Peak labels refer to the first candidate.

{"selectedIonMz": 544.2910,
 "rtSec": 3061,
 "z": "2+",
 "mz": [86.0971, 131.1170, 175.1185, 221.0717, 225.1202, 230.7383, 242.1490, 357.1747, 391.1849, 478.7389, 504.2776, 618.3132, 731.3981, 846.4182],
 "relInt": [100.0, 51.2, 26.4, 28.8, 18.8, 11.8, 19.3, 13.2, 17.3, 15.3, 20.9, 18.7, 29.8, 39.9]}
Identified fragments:
y1+ +R: 175.1185
y3+ +SE: 391.1849
y4+ +L: 504.2776
y5+ +N: 618.3132
y6+ +L: 731.3981
y7+ +D: 846.4182
b2+ +LQ: 242.1490
b3+ +D: 357.1747
y8-H2O++: 478.7389
b2-NH3+: 225.1202
immonium L/I: 86.0971
Possible identities:
1. LQDLNLSER, 99%
Modified residues: none | Chemical formula: C45H78N14O17 | Theoretical neutral mass: 1086.5669 Da | Mass error: +0.5 ppm | Source protein: DNA topoisomerase 4 subunit A (parC, P72525) | Residues: 786-794 | Organism: Streptococcus pneumoniae

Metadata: The study's record names Streptococcus pneumoniae TIGR4 and Streptococcus pneumoniae D39. Recorded for this sample: strain: D39; genotype: wild type; material: cell lysate; extract: size-exclusion fractions 4-5, >10 kDa, SDS-PAGE band. The protein sample was treated with trypsin for digestion. What were the spectra measured on? Q Exactive HF.